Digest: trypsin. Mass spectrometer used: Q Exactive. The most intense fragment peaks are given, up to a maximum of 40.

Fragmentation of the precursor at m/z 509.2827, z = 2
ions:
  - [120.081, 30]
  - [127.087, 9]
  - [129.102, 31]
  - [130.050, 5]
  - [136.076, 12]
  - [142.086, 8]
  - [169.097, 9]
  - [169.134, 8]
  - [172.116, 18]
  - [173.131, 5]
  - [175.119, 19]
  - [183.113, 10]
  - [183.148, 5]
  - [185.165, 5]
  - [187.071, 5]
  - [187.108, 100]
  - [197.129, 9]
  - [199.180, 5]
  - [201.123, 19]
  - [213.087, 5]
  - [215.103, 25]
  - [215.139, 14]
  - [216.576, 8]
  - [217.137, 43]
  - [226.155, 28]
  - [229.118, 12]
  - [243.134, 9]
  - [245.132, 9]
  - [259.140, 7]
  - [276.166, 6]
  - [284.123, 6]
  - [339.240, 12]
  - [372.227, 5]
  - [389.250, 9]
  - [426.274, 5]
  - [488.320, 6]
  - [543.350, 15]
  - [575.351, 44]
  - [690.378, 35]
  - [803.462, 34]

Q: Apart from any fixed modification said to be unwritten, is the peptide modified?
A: Negative.

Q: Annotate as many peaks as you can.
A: 175.119 y1 +R, 276.166 y2 +T, 389.250 y3 +L, 488.320 y4 +V, 575.351 y5 +S, 690.378 y6 +D, 803.462 y7 +L, 215.103 b2 +DV, 259.140 y2-NH3, 372.227 y3-NH3, 187.108 a2, 197.129 int LT-H2O, 201.123 int LD-CO, 215.139 int LT, 229.118 int LD

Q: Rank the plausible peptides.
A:
  DVLDSVLTR (confidence 99%)

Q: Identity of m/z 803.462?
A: m/z 803.462 is due to y7, that is, the last 7 residues (LDSVLTR), charge 1+.

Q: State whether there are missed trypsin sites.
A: No site was missed.